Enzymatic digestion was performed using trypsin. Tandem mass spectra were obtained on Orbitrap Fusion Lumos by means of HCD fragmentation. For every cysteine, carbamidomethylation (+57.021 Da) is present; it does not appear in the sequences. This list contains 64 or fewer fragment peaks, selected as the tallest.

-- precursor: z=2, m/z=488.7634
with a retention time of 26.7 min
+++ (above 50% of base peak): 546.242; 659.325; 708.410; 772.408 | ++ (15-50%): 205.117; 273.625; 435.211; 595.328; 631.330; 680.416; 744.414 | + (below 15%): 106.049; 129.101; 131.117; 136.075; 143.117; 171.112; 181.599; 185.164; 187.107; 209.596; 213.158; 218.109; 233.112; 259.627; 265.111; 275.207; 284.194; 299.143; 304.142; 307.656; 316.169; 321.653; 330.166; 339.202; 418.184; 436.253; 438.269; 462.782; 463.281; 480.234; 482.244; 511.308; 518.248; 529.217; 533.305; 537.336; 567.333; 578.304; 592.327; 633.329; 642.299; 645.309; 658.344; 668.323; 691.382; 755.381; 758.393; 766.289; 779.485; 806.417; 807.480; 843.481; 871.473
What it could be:
#1 RM(ox)NQLLVS (prob. 99%)
Modified residues: oxidation on M2; Formula: C40H73N13O13S; Monoisotopic mass: 975.5172 Da; Mass error: -5.0 ppm; Bonds covered: 6 of 7; Precursor neutral mass: 975.512 Da; Order not shown by the fragments: R1-M2
Annotation: 106.05 is y1, 185.16 is internal-LV-CO, 187.11 is y2-H2O, 205.12 is y2, 213.16 is internal-LV, 265.11 is b4-NH3^2, 273.63 is b4^2, 304.14 is b2, 321.65 is b5-NH3^2, 330.17 is b5^2, 418.18 is b3, 482.24 is b4-CH4SO, 518.25 is a4, 529.22 is b4-NH3, 546.24 is b4, 595.33 is b5-CH4SO, 631.33 is a5, 642.30 is b5-NH3, 659.33 is b5, 708.41 is b6-CH4SO, 744.41 is a6, 755.38 is b6-NH3, 772.41 is b6, 807.48 is b7-CH4SO, 843.48 is a7, 871.47 is b7